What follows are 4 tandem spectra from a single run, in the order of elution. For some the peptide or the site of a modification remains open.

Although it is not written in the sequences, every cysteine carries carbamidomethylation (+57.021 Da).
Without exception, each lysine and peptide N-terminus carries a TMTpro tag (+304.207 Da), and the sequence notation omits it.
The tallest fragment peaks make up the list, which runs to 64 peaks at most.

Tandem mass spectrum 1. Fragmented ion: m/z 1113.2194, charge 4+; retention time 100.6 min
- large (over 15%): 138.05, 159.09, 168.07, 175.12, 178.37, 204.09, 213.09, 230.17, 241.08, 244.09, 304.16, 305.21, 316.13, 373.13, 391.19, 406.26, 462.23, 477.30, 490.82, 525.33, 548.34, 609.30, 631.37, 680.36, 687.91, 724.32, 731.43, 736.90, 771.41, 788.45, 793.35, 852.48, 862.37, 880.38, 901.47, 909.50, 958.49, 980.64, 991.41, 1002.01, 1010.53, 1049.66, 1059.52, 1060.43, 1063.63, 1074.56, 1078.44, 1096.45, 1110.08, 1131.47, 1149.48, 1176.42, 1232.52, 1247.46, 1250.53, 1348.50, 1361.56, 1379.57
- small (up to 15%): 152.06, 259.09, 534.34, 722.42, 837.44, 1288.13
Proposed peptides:
1) TAAKS[+79.9663]PDLSNQNSDQANEEWETAS[+79.9663]ESS[+79.9663]DFASER	75%
2) TAAKS[+79.9663]PDLSNQNSDQANEEWET[+79.9663]ASESS[+79.9663]DFASER	10%
3) TAAKS[+79.9663]PDLSNQNSDQANEEWETAS[+79.9663]ES[+79.9663]SDFASER	10%
The fragments leave the site open.
Measured neutral mass: 4448.848 Da
Peaks accounted for (best match): 609.30 -> y5, 525.33 -> b5-98^2, 391.19 -> y3, 462.23 -> y4, 159.09 -> immonium W, 680.36 -> b7^2, 880.38 -> y8-98, 631.37 -> b7-98^2, 1049.66 -> b5-98, 175.12 -> y1, 687.91 -> b8-98^2, 1010.53 -> b14-98^2, 736.90 -> b8^2, 406.26 -> b1, 771.41 -> b9-18^2, 788.45 -> b10-98^2, 852.48 -> b11-98^2, 490.82 -> b4^2, 724.32 -> y6, 793.35 -> y7-98, 1074.56 -> b15-98^2, 901.47 -> b11^2, 909.50 -> b12-98^2, 305.21 -> tag ion, 1176.42 -> y10-98, 304.16 -> y2, 244.09 -> int. DQ, 548.34 -> b3, 477.30 -> b2, 958.49 -> b12^2, 373.13 -> int. NEE, 1002.01 -> b13^2, 1059.52 -> b14^2, 241.08 -> int. EE-18, 980.64 -> b4, 731.43 -> b9-98^2, 1348.50 -> y12-98, 316.13 -> int. EW, 1247.46 -> y11-98, 213.09 -> int. PD, 1110.08 -> b16-98^2, 259.09 -> int. EE, 837.44 -> b10^2

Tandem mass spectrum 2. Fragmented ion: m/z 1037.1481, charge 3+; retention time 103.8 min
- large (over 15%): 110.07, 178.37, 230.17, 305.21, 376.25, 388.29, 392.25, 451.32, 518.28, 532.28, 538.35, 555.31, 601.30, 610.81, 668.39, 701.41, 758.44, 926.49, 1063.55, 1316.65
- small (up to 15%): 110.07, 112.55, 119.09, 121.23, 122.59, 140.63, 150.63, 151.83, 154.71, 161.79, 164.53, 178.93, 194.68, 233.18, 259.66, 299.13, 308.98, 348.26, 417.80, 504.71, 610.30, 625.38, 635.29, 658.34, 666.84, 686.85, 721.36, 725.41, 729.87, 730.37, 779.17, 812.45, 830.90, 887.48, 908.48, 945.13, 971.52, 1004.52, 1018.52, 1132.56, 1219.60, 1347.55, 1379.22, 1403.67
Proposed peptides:
1) SYIGSNHS[+79.9663]SLGSMSPSNMEGYSK via the M+1 peak	50%
2) SYIGSNHSS[+79.9663]LGSMSPSNMEGYSK via the M+1 peak	40%
The fragments leave the site open.
Measured neutral mass: 3108.422 Da (M+1 peak)
Peaks accounted for (best match): 926.49 -> b6, 538.35 -> y2, 758.44 -> y4, 451.32 -> y1, 305.21 -> tag ion, 110.07 -> immonium H, 601.30 -> y8-18^2, 1316.65 -> y9, 555.31 -> b2, 668.39 -> b3, 610.81 -> y8^2 isotope, 1063.55 -> b7, 532.28 -> b7^2, 392.25 -> b1, 701.41 -> y3, 887.48 -> y5, 610.30 -> y8^2, 1018.52 -> y6, 1219.60 -> y8, 666.84 -> b10-98^2, 1403.67 -> y10, 812.45 -> b5, 725.41 -> b4, 1132.56 -> y7, 299.13 -> int. PSN, 908.48 -> b6-18

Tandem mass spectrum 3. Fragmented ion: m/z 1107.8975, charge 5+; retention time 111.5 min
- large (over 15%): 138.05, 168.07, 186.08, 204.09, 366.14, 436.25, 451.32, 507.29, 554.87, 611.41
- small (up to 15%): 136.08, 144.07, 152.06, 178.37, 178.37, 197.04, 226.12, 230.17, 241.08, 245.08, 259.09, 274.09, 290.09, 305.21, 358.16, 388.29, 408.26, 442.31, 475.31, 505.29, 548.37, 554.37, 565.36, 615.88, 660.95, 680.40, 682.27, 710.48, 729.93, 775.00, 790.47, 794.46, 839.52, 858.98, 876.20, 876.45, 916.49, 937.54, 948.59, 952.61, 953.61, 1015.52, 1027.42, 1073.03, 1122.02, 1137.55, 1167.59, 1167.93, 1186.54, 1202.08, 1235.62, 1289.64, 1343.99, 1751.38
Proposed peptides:
1) MAPPPKEVEEDS[+79.9663]EDEEM[+15.9949]SEDEDDS[+79.9663]S[+79.9663]GEEEVVIPQKK	35%
2) MAPPPKEVEEDS[+79.9663]EDEEM[+15.9949]S[+79.9663]EDEDDS[+79.9663]SGEEEVVIPQKK	30%
3) MAPPPKEVEEDS[+79.9663]EDEEM[+15.9949]S[+79.9663]EDEDDSS[+79.9663]GEEEVVIPQKK	30%
The fragments leave the site open.
Measured neutral mass: 5534.451 Da
Peaks accounted for (best match): 554.87 -> y4^2, 507.29 -> b2, 611.41 -> y5^2, 451.32 -> y1, 436.25 -> b1, 660.95 -> y6^2, 794.46 -> b9^2, 858.98 -> b10^2, 729.93 -> b8^2, 305.21 -> tag ion, 710.48 -> y7^2, 615.88 -> b6^2, 680.40 -> b7^2, 839.52 -> y9^2, 916.49 -> b11^2, 775.00 -> y8^2, 241.08 -> int. EE-18, 1073.03 -> b14-98^2, 259.09 -> int. EE, 442.31 -> y2^2, 1137.55 -> b15-98^2, 1202.08 -> b16-98^2, 1015.52 -> b13-98^2, 1122.02 -> b14^2, 245.08 -> int. ED, 408.26 -> a1, 358.16 -> int. EVE, 226.12 -> int. PQ, 1186.54 -> b15^2

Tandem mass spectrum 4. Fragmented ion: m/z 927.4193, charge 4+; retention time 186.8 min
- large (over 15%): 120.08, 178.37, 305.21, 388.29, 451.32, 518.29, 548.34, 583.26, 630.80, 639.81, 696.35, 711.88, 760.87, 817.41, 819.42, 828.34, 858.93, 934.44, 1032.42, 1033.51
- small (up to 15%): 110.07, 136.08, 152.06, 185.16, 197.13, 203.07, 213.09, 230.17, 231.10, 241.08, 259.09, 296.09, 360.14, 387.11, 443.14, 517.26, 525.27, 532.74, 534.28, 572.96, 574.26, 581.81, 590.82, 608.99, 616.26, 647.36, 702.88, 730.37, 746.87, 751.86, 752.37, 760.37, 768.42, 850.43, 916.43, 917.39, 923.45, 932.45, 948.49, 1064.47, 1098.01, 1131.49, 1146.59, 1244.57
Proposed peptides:
1) GSS[+79.9663]PDVHTLLEITEESDAVLVDKS[+79.9663]DS[+79.9663]D	85%
2) GS[+79.9663]SPDVHTLLEITEESDAVLVDKS[+79.9663]DS[+79.9663]D	15%
The fragments leave the site open.
PTMs: phosphorylation on S3, phosphorylation on S24 and phosphorylation on S26 | Formula: C135[13C]14H245N32[15N]4O66P3 | Measured neutral mass: 3705.648 Da
Peaks accounted for (best match): 760.87 -> b11^2, 817.41 -> b12^2, 696.35 -> b10^2, 858.93 -> b13-18^2, 518.29 -> b3-98, 583.26 -> b8^2, 711.88 -> b11-98^2, 828.34 -> b5, 639.81 -> b9^2, 548.34 -> int. DK, 630.80 -> b9-18^2, 1032.42 -> y6-98, 305.21 -> tag ion, 231.10 -> int. TE, 923.45 -> b14-18^2, 241.08 -> int. EE-18, 752.37 -> b11-18^2 isotope, 1131.49 -> y7-98, 1098.01 -> b17^2, 532.74 -> b7^2, 730.37 -> b5-98, 203.07 -> y2-98, 259.09 -> int. EE, 647.36 -> b10-98^2, 590.82 -> b9-98^2, 751.86 -> b11-18^2, 932.45 -> b14^2, 213.09 -> int. PD, 534.28 -> b8-98^2, 768.42 -> b12-98^2, 110.07 -> immonium H, 1064.47 -> b7, 574.26 -> b8-18^2, 1244.57 -> y8-98, 917.39 -> y5-98, 360.14 -> int. TEE, 616.26 -> b3

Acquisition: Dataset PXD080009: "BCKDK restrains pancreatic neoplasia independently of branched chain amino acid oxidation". The sample under study is from Mus musculus. Recorded for this sample: material: pancreas tissue; extract: phosphopeptide enrichment (Fe-NTA). Cleavage enzyme: trypsin. MS instrument: Orbitrap Fusion Lumos | fragmentation: HCD.